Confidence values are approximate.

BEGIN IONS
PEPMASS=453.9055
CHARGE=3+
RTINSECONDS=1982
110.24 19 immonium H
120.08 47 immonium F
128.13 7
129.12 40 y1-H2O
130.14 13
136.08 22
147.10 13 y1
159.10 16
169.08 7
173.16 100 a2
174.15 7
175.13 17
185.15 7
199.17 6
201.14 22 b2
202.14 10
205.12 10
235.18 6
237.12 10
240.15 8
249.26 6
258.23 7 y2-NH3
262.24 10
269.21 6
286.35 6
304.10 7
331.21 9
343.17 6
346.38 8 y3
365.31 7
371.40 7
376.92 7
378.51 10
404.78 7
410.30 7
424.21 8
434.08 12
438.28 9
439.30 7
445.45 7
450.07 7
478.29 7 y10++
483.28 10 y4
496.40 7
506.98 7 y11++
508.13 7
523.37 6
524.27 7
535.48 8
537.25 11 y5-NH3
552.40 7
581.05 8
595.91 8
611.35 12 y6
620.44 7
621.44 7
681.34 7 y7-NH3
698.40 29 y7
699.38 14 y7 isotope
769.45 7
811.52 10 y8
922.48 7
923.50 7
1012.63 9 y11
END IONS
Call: TVFGGSLSGAHAQK
Assignment confidence: 99%
Alternatives: none in contention
Modifications: none; Formula: C59H94N18O19; Monoisotopic mass: 1358.6943 Da; Mass error: +0.3 ppm; Explained intensity: 49%; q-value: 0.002; From protein: Propionyl-CoA carboxylase beta chain, mitochondrial (PCCB, P05166); Residues: 127-140; Organism: Homo sapiens; Precursor neutral mass: 1358.695 Da; Residues whose order the peaks leave open: T1-V2, G5-S6, G9-A10, A12-Q13

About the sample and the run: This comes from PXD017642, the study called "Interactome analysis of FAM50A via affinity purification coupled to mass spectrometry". The origin of the sample is Homo sapiens. The study asks which proteins interact with FAM50A, a protein with missense variants in an X-linked intellectual disability syndrome, to test a role in the spliceosome. Strep/FLAG-tagged FAM50A was affinity purified from HEK-293T cells and compared with control purifications from untagged parental cells, in two independent replicate experiments. Streptavidin (Mag-Strep XT) affinity purification from whole-cell extracts, on-bead trypsin digestion, TCEP reduction; nanoLC-MS/MS on a 50 cm PepMap C18 column with a 120 min gradient, Orbitrap Fusion, HCD with ion-trap MS/MS. The sample: strain: HEK-293T/17; material: cells, whole-cell extract; extract: streptavidin affinity purification, on-bead tryptic digest. The sample was digested using trypsin. Measured on Orbitrap Fusion (HCD). Fragment masses are of low resolution, good to about 0.5 m/z.